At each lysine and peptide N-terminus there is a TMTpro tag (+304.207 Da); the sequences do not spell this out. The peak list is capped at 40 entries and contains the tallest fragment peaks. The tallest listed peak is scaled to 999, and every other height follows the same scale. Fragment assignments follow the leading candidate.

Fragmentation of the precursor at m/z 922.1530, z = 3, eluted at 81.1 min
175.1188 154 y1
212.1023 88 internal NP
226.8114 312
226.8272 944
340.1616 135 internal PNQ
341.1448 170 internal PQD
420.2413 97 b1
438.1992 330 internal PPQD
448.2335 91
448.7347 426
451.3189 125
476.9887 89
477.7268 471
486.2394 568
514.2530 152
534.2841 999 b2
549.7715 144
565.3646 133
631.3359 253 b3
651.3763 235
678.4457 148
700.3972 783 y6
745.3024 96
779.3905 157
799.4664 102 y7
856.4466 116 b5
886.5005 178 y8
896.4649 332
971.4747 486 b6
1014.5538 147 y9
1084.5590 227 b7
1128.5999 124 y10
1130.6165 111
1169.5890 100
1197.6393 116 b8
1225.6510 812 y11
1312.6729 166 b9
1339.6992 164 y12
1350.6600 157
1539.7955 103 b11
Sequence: DNPPQDLIDLNPNQSVPTLVDR (99%)
Formula: C113[13C]7H195N31[15N]2O41 | Calculated monoisotopic mass: 2763.4364 Da | Precursor error: +0.3 ppm | Explained intensity: 55% | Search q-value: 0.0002 | Order not fixed by the main ion series: P4-Q5, P17-D21

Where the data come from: Protease for the digest: trypsin. These spectra were measured on Orbitrap Fusion Lumos.